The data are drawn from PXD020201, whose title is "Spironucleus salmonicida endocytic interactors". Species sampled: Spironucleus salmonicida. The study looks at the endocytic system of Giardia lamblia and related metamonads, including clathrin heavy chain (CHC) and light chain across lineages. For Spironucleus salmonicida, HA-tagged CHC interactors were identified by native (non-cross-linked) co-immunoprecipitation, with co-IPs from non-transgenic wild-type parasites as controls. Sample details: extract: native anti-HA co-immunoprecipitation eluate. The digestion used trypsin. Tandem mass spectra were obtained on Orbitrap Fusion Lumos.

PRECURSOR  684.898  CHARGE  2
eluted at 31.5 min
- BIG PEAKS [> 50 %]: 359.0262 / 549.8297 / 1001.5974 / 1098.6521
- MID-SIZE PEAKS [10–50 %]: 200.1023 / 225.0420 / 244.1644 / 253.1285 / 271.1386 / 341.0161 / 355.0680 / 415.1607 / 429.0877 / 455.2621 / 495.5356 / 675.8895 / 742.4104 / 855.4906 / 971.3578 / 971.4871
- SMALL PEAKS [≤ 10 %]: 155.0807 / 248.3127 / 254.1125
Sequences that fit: {"QAAPPFISTVLPK": "90%"}
Modified residues: none
Calculated monoisotopic mass: 1367.7813 Da
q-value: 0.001
Order not shown by the fragments: Q1-A2, P5-L11, P12-K13
Marked peaks:
200.1023: b2+
244.1644: y2+
253.1285: b3-H2O+
254.1125: b3-NH3+
271.1386: b3+
455.2621: internal PPFI
549.8297: y10++
675.8895: precursor-H2O++
1001.5974: y9+
1098.6521: y10+